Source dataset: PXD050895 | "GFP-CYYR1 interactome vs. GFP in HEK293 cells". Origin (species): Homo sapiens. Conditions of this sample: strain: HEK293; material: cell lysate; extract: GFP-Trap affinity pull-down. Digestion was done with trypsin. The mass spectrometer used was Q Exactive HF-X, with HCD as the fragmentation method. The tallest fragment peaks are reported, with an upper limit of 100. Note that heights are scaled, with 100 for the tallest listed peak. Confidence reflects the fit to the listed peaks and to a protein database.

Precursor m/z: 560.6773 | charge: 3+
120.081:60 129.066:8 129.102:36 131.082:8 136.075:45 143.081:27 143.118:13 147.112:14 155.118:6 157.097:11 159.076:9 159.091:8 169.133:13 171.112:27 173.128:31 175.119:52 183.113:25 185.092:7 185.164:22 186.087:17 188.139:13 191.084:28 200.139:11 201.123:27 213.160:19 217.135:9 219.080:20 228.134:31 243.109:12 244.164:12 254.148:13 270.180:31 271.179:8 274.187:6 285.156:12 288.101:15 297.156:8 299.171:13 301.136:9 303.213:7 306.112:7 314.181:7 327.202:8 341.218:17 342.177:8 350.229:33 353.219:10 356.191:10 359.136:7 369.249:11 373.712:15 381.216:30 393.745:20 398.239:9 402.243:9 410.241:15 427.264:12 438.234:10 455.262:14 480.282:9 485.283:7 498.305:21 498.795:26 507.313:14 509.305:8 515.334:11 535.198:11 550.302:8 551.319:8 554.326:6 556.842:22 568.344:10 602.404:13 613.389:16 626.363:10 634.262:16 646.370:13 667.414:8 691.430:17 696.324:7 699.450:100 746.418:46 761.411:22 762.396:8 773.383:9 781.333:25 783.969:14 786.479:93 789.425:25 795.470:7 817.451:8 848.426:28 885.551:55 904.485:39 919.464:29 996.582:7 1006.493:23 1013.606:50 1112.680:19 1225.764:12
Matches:
1. LGQGVLVQVSPSLVKR (prob. 99%)
PTMs: none | Elemental formula: C75H134N22O21 | Monoisotopic mass: 1679.0094 Da | Intensity explained: 45% | Backbone bonds with an ion: 13 of 15 | Protein match: Exosome complex component RRP4 (EXOSC2, Q13868) | Residues: 166-181 | Neutral mass: 1679.010 Da | Residues the ladder does not order: S12-V14
Fragment annotation: y1 (175.119), y2 (303.213), y5 (602.404), y6 (699.450), y6^2 (350.229), y7 (786.479), y7^2 (393.745), y8 (885.551), y9 (1013.606), y9^2 (507.313), y10 (1112.680), y10^2 (556.842), y11 (1225.764), y11^2 (613.389), y13^2 (691.430), y15^2 (783.969), b2 (171.112), b3 (299.171), b4 (356.191), b5 (455.262), b6 (568.344), b7 (667.414), b8 (795.470), y9-NH3 (996.582), y9-H2O^2 (498.305), y9-NH3^2 (498.795), b5-NH3 (438.234), b6-NH3 (551.319), a2 (143.118), a3 (271.179), a5 (427.264), int. GQG (243.109), int. GVL (270.180), int. QGV (285.156), int. VQV (327.202), int. LVQ (341.218), int. GQGV (342.177), int. GVLV (369.249), int. QGVL (398.239)